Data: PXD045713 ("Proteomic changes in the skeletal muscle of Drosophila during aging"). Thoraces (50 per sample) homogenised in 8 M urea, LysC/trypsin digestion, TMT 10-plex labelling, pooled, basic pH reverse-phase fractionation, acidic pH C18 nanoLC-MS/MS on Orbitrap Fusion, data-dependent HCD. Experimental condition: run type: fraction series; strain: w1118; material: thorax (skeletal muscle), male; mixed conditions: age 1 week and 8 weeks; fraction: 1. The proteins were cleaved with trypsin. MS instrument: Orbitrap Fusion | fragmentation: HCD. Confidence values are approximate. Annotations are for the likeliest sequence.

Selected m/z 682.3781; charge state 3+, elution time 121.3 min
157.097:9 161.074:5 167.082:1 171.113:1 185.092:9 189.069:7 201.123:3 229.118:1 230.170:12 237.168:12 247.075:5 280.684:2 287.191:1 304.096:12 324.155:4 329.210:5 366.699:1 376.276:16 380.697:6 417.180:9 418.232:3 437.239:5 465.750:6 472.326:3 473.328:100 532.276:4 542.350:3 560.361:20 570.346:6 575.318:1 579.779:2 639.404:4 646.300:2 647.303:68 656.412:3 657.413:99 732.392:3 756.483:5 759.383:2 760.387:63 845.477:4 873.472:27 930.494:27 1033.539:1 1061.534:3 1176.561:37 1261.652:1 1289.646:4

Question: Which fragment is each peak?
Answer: y1 at 376.276; y2 at 473.328; y2(2+) at 237.168; y3 at 560.361; y3(2+) at 280.684; y4 at 657.413; y4(2+) at 329.210; y5 at 756.483; b1 at 287.191; b2 at 418.232; b3 at 532.276; b4 at 647.303; b5 at 760.387; b6 at 873.472; b7 at 930.494; b8 at 1061.534; b9 at 1176.561; b10 at 1289.646; y3-18 at 542.350; y4-18 at 639.404; a5 at 732.392; a6 at 845.477; a8 at 1033.539; a10 at 1261.652; internal-PS-28 at 157.097; internal-GM-28 at 161.074; internal-PS-18 at 167.082; internal-LG at 171.113; internal-PS at 185.092; internal-GM at 189.069; internal-DL-28 at 201.123; internal-DL at 229.118; internal-MD at 247.075; internal-GMD at 304.096; internal-LGMD at 417.180; whole tag at 230.170

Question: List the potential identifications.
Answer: [+229.1629]-GMNDLLGMDLVPSPK[+229.1629], very strong, 99%

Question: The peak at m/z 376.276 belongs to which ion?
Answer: The signal at m/z 376.276 is annotated y1: the last residue (K), charge 1+.

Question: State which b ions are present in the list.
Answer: b1, b2, b3, b4, b5, b6, b7, b8, b9 and b10.

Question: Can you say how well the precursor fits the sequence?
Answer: Referenced to the computed m/z of 682.3774, the error is +1.1 ppm.

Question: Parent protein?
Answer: Cytochrome c oxidase subunit 5A, mitochondrial (COX5A, Q94514), residues 61 to 75.